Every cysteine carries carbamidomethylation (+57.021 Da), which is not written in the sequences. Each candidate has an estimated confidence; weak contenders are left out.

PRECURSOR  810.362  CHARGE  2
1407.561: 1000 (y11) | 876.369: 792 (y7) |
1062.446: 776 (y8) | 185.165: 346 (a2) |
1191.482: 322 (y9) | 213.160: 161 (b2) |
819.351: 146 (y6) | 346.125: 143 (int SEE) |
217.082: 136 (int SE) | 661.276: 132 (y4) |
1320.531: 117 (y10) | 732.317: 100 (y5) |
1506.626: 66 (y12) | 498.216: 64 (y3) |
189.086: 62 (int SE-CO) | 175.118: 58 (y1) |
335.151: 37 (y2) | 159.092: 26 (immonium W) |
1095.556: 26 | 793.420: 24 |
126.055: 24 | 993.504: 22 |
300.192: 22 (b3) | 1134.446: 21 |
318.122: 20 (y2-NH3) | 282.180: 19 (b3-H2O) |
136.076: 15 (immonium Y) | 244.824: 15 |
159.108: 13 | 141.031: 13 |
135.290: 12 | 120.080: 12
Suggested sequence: IVSEEWGSAYYCR
Match confidence: 99%
Modifications: only the fixed ones; Share of listed intensity explained: 96%; Bonds covered: 12 of 12; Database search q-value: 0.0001; From protein: oligopeptidase A (LOC113498031, A0A7E5VZF6); Protein's organism: Trichoplusia ni; Order not fixed by the main ion series: none

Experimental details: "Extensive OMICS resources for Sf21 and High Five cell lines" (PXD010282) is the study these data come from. Species listed for the study: Spodoptera frugiperda and Trichoplusia ni. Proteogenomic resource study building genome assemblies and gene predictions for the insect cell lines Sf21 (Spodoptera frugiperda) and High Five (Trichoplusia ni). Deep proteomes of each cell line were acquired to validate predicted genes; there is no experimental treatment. Recorded for this sample: strain: High Five; material: cells; extract: tryptic peptides, high pH reversed-phase prefractionated; method: MaxQuant Andromeda peak list, HCD FTMS. Digestion protease: trypsin. These are deconvoluted peaks, so an ion of higher charge, the precursor included, can appear at its 1+ m/z.